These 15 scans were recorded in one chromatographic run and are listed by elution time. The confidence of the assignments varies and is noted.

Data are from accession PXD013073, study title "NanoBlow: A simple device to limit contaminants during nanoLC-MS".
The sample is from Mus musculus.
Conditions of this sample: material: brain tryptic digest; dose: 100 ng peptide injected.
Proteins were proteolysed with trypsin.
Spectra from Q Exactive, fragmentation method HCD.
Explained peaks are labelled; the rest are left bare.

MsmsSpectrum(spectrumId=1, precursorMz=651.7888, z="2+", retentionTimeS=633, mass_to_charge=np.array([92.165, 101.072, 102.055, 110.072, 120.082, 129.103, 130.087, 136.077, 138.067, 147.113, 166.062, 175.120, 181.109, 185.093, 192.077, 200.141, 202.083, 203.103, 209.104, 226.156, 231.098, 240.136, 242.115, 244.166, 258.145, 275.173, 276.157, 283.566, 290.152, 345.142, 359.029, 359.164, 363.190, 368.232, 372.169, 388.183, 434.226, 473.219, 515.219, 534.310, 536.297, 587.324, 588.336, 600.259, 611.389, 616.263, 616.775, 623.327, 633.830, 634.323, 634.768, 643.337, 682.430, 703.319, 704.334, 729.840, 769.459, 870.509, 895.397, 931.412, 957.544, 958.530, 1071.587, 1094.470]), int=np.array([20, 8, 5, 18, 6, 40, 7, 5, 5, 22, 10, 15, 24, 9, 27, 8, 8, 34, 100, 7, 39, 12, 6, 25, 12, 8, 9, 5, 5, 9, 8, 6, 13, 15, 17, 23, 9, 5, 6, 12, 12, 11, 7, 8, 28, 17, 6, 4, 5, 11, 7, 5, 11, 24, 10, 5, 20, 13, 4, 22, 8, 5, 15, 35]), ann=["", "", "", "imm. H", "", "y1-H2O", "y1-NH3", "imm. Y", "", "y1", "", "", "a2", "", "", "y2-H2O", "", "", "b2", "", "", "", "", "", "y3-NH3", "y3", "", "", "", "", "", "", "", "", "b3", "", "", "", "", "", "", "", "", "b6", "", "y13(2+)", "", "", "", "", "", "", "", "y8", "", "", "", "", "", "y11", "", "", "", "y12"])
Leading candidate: AHYGGNPGGGC[+57.0215]GAK
Chance of being right: 0.90
Elemental formula: C53H79N19O18S; Precursor mass error: +4.5 ppm; Matched intensity: 40%; Bonds covered: 6 of 13; Measured neutral mass: 1301.563 Da; Stretches of unproven order: G4-N6, P7-C11, G12-A13
Probably co-isolated: TENSTSAPAAKPK/2 at m/z 651.34, with b2 231.10, y2 244.17, b3 345.14, y6 611.39, y7 682.43, y8 769.46, y9 870.51, y10 957.54, y11 1071.59

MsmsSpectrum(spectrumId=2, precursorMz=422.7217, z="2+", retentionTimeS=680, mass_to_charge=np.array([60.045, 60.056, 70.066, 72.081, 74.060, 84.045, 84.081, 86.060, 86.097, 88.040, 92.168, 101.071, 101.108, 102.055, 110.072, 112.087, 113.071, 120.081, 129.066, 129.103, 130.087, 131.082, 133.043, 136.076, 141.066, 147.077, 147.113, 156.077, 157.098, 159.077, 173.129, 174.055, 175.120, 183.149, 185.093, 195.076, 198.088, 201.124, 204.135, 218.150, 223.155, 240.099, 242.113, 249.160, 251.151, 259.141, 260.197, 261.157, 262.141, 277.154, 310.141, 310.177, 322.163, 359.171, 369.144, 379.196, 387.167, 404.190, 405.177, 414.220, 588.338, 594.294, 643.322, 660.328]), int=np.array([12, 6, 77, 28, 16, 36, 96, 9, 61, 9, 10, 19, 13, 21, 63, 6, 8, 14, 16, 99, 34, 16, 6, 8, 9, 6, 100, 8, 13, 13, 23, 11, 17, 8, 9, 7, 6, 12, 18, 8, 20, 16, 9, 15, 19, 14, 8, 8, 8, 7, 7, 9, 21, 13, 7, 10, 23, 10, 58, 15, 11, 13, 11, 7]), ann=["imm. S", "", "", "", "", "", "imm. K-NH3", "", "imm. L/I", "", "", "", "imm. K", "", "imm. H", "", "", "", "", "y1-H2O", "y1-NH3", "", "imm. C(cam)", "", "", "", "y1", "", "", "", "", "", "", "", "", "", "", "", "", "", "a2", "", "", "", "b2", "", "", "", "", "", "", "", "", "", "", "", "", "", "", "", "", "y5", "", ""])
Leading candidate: HLISSC[+57.0215]K
Chance of being right: 0.75
Measured neutral mass: 843.429 Da

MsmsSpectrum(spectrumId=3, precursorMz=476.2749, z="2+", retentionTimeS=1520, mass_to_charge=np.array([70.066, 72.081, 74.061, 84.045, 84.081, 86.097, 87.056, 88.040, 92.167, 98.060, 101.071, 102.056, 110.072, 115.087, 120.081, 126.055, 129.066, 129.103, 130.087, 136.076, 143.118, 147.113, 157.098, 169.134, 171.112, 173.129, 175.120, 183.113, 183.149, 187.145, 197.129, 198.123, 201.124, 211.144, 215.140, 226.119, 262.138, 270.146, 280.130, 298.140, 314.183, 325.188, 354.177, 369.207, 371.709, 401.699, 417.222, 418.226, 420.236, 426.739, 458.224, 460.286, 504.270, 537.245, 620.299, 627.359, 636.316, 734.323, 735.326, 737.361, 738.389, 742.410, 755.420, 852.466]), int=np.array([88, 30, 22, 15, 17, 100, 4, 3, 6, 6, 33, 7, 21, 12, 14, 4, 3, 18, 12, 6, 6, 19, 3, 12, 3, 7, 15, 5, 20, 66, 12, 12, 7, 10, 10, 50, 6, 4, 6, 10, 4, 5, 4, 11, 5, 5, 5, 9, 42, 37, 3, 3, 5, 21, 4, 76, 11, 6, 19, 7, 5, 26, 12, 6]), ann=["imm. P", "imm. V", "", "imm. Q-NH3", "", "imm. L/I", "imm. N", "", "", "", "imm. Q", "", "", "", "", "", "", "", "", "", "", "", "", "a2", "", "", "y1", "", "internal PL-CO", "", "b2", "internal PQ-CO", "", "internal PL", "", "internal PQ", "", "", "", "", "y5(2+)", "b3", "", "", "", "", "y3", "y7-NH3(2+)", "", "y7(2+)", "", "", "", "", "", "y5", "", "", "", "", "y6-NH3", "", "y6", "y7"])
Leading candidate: VPQPLNQR
Chance of being right: 0.99
Elemental formula: C41H70N14O12; Precursor mass error: +5.8 ppm; Matched intensity: 54%; Bonds covered: 5 of 7; Measured neutral mass: 950.535 Da; Stretches of unproven order: P4-L5, N6-Q7

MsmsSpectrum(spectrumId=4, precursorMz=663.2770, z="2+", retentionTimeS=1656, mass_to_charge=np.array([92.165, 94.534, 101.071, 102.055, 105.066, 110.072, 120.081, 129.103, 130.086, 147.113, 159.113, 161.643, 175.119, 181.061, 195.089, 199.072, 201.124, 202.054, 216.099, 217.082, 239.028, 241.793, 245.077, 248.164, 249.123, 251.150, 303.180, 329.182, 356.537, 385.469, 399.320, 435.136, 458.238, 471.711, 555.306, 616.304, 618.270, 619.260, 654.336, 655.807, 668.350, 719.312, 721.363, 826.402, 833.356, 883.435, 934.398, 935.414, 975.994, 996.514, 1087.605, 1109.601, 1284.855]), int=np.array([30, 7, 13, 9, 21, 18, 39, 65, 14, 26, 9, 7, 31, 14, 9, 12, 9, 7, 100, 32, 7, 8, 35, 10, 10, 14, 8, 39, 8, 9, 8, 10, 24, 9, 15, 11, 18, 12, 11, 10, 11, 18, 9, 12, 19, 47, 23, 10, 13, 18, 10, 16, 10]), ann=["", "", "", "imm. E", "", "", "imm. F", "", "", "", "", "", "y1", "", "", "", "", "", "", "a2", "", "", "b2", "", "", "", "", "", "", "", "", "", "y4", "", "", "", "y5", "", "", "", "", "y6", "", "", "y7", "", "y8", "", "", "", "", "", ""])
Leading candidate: DEFTNTC[+57.0215]PADR
Chance of being right: 0.99
Elemental formula: C53H80N16O22S; Precursor mass error: +3.1 ppm; Matched intensity: 26%; Bonds covered: 7 of 10; Measured neutral mass: 1324.539 Da; Stretches of unproven order: D1-E2, P8-D10
Probably co-isolated: SQLLGSAHEVQR/2 at m/z 662.86, with b2 216.10, y2 303.18, b3 329.18, y5 668.35, y8 883.44, y10 1109.60

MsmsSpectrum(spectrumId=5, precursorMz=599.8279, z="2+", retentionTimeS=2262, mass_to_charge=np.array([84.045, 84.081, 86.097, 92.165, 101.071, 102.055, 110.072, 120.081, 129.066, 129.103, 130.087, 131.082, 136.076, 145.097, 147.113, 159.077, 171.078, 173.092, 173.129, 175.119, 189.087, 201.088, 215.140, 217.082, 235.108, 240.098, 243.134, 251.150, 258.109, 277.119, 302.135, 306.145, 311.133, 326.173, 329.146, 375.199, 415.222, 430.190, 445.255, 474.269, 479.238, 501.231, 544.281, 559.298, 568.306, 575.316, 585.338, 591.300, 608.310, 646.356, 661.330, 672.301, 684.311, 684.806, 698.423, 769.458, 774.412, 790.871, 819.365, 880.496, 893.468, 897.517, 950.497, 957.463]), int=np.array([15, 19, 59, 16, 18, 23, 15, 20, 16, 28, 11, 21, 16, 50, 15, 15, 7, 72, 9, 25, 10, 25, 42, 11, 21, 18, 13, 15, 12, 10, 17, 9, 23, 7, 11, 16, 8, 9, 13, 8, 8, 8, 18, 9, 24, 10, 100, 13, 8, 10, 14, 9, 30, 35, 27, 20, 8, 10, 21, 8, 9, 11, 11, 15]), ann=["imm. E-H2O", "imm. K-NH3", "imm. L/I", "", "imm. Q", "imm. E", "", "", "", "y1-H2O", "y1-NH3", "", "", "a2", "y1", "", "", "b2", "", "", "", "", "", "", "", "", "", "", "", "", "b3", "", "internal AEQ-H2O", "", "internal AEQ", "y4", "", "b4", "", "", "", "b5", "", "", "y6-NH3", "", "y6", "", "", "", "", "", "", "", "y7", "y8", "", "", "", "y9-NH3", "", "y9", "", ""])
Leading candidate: TAEQALPLGNGK
Chance of being right: 0.99
Elemental formula: C51H87N15O18; Precursor mass error: +4.9 ppm; Matched intensity: 48%; Bonds covered: 7 of 11; Measured neutral mass: 1197.641 Da; Stretches of unproven order: T1-A2, P7-L8, G9-G11

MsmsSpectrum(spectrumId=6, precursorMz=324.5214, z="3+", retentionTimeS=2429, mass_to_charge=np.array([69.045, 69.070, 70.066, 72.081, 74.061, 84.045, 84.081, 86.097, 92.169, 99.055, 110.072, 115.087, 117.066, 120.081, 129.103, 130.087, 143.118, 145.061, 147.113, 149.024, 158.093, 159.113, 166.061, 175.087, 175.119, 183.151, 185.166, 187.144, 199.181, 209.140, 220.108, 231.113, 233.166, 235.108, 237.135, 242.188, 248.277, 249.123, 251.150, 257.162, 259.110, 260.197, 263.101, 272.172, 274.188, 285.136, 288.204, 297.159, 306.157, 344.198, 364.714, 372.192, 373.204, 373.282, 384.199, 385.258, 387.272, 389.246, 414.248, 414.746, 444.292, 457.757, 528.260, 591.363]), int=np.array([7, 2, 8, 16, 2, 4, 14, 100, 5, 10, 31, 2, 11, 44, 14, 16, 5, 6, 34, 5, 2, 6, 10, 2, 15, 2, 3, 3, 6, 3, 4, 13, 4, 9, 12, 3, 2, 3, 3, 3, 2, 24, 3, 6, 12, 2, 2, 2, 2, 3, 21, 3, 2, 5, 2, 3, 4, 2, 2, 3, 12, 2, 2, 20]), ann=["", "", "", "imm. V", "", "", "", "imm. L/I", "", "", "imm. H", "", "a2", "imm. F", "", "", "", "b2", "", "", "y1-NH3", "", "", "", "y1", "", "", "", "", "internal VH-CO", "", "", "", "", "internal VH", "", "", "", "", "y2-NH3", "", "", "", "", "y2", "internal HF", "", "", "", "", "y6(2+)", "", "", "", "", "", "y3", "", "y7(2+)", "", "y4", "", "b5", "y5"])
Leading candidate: GSVHFGLVR
Chance of being right: 0.99
Elemental formula: C44H70N14O11; Precursor mass error: +7.7 ppm; Matched intensity: 55%; Bonds covered: 7 of 8; Measured neutral mass: 970.542 Da; Stretches of unproven order: G1-S2

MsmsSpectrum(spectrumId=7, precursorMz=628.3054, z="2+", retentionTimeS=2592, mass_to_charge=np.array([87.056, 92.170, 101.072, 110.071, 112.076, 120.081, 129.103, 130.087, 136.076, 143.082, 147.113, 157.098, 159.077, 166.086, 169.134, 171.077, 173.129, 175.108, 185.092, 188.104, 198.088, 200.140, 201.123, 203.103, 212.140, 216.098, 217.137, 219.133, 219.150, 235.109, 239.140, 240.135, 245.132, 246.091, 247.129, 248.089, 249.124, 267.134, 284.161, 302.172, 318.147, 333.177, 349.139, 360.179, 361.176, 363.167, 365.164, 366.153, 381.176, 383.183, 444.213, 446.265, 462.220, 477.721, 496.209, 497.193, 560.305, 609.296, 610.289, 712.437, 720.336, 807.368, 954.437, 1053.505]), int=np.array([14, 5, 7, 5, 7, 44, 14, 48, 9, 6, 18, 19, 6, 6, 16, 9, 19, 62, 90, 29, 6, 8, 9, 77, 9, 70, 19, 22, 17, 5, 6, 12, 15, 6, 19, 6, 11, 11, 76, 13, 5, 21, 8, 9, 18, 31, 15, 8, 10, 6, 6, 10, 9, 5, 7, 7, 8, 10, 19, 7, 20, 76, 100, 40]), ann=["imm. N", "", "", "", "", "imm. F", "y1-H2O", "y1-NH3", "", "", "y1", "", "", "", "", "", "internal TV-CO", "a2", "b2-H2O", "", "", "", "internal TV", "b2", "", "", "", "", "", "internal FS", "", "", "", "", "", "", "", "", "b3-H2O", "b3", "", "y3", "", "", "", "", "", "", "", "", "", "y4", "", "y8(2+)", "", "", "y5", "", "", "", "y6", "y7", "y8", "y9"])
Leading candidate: TTVFSC[+57.0215]NLGEK
Chance of being right: 0.99
Elemental formula: C53H86N14O19S; Precursor mass error: +3.8 ppm; Matched intensity: 59%; Bonds covered: 8 of 10; Measured neutral mass: 1254.596 Da; Stretches of unproven order: G9-E10

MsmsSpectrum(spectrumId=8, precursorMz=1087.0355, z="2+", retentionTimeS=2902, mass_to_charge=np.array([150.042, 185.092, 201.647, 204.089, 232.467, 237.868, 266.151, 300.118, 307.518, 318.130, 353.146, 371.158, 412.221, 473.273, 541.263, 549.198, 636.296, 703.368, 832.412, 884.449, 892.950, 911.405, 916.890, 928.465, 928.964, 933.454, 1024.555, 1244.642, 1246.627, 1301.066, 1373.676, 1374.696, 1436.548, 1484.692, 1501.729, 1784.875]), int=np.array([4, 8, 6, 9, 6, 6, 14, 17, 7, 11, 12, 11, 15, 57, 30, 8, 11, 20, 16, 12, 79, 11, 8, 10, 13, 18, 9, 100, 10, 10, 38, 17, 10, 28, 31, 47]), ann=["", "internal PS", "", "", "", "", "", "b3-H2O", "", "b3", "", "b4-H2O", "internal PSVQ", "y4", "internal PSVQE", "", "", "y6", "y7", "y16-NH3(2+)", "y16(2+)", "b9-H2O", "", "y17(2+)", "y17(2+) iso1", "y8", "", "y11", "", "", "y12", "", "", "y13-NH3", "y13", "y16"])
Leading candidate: ETSAPSVQEPTLTETEPQTK
Chance of being right: 0.90
Elemental formula: C91H149N23O38; Precursor mass error: +6.0 ppm; Matched intensity: 79%; Bonds covered: 9 of 19; Measured neutral mass: 2172.056 Da; Stretches of unproven order: E1-S3, P5-V7, P10-L12, T15-E16, P17-K20

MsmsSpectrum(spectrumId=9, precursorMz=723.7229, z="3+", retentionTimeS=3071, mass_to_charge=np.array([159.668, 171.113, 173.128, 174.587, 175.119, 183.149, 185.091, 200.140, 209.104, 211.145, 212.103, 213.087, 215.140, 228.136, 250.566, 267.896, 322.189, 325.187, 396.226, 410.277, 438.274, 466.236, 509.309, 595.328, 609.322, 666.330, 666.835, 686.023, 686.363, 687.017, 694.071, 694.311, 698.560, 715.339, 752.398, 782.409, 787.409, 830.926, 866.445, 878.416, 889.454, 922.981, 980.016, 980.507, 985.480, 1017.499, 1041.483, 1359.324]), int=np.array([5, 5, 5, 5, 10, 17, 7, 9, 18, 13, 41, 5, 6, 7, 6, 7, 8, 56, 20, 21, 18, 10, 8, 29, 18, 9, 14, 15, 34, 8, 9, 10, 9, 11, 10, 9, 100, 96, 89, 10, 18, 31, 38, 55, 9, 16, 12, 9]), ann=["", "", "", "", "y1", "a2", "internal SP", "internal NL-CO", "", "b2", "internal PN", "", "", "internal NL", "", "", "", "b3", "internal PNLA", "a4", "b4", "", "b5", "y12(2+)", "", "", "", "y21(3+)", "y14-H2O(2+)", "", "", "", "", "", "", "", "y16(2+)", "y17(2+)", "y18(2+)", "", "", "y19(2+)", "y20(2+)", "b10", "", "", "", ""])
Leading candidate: LPNLASPSAEGPPRPSPGTAPR
Chance of being right: 0.90
Elemental formula: C94H153N29O30; Precursor mass error: +6.0 ppm; Matched intensity: 73%; Bonds covered: 8 of 21; Measured neutral mass: 2168.147 Da; Stretches of unproven order: P7-E10, G11-P21

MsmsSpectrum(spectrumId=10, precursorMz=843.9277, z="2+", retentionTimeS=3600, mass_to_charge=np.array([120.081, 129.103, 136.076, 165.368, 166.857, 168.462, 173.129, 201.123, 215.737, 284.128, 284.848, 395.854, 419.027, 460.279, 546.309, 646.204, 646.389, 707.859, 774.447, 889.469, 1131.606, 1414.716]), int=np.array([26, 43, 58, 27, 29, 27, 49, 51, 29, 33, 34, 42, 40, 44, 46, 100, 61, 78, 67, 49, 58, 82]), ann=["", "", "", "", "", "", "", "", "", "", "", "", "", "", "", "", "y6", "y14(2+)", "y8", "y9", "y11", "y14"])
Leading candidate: GSQPDAELDGAGTSLLR
Chance of being right: 0.90
Elemental formula: C69H115N21O28; Precursor mass error: +11.1 ppm; Matched intensity: 37%; Bonds covered: 5 of 16; Measured neutral mass: 1685.841 Da; Stretches of unproven order: G1-Q3, P4-A6, E7-L8, G10-A11, G12-R17

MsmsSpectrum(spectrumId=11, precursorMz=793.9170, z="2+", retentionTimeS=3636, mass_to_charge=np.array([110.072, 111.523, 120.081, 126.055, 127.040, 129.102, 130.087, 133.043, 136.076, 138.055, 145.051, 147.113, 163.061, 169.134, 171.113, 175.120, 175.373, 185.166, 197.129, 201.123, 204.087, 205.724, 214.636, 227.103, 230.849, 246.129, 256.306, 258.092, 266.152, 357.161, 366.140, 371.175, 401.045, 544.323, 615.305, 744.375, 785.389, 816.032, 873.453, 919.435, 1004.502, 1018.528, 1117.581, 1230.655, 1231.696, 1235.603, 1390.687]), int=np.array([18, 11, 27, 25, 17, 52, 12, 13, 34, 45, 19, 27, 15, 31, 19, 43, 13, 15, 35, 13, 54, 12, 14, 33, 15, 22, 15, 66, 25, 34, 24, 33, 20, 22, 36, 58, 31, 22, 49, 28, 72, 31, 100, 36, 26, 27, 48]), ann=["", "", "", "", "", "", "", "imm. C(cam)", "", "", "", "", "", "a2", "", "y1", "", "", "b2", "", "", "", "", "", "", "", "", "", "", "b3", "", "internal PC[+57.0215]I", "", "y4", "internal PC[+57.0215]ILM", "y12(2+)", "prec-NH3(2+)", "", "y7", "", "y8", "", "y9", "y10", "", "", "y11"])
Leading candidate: VPC[+57.0215]ILMNNTQQLR
Chance of being right: 0.99
Elemental formula: C66H115N21O20S2; Precursor mass error: +7.9 ppm; Matched intensity: 45%; Bonds covered: 8 of 12; Measured neutral mass: 1585.819 Da; Stretches of unproven order: N7-T9, Q10-L12

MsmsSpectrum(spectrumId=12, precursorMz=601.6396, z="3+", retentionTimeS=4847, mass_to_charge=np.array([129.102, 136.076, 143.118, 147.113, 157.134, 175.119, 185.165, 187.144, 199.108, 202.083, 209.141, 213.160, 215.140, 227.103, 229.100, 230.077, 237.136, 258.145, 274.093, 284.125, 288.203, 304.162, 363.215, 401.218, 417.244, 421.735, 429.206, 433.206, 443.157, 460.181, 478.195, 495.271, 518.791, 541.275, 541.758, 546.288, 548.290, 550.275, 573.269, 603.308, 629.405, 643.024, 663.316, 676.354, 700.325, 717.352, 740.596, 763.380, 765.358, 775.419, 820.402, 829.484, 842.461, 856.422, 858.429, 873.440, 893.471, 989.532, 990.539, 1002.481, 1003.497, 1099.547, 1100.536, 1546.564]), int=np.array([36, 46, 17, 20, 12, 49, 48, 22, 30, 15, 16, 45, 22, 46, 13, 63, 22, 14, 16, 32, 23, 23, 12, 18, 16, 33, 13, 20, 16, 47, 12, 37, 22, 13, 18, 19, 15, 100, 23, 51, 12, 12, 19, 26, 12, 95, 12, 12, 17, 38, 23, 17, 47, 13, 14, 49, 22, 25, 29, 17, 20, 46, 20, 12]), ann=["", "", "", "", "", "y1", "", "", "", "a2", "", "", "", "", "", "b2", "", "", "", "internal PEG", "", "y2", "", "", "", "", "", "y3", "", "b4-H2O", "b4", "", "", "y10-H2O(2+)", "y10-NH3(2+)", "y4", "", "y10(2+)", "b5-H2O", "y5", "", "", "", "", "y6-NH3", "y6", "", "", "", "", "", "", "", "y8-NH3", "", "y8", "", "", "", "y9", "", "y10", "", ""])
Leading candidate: DNFTLIPEGVNGIEER
Chance of being right: 0.99
Elemental formula: C78H123N21O28; Precursor mass error: +6.8 ppm; Matched intensity: 42%; Bonds covered: 11 of 15; Measured neutral mass: 1801.897 Da; Stretches of unproven order: D1-N2, F3-T4, G9-V10

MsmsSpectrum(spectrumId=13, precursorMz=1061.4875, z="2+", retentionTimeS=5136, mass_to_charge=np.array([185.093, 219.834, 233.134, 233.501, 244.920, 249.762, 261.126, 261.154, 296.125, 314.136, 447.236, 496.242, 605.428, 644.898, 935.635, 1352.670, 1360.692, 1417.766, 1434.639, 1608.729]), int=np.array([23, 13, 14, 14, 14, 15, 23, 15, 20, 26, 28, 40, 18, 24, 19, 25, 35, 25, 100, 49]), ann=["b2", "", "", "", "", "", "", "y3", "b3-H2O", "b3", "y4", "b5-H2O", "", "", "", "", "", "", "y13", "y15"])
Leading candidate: SPESLSSPAMEDLAMEWGGK
Chance of being right: 0.90
Elemental formula: C90H140N22O33S2; Precursor mass error: +9.9 ppm; Matched intensity: 56%; Bonds covered: 6 of 19; Measured neutral mass: 2120.960 Da; Stretches of unproven order: S1-P2, S4-L5, P8-E16, G18-K20

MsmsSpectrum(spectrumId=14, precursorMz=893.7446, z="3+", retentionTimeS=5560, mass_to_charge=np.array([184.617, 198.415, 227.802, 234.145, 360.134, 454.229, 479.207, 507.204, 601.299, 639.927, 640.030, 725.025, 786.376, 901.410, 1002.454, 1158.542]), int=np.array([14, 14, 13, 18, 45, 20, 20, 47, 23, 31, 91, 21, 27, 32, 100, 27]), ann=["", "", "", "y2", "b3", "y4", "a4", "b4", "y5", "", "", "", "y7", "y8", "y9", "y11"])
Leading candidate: AC[+57.0215]QFPVSLLEEC[+57.0215]SGVTDANFGYSK
Chance of being right: 0.90
Elemental formula: C116H175N29O40S2; Precursor mass error: +4.7 ppm; Matched intensity: 66%; Bonds covered: 9 of 23; Measured neutral mass: 2678.212 Da; Stretches of unproven order: A1-Q3, P5-S13, G14-V15, A18-N19, G21-Y22, S23-K24

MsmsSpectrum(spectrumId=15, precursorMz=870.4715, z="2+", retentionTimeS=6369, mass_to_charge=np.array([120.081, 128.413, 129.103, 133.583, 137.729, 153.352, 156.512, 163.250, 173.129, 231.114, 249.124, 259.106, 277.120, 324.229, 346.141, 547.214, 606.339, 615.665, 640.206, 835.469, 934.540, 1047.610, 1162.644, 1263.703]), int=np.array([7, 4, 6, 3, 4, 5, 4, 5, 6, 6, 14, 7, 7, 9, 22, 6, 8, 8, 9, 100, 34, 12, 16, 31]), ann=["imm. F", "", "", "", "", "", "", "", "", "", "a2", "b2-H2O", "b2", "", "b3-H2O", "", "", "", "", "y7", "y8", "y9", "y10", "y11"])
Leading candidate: EFSITDLVPYSVTLR
Chance of being right: 0.90
Elemental formula: C80H126N18O25; Precursor mass error: +8.2 ppm; Matched intensity: 75%; Bonds covered: 6 of 14; Measured neutral mass: 1738.928 Da; Stretches of unproven order: E1-F2, S3-I4, P9-R15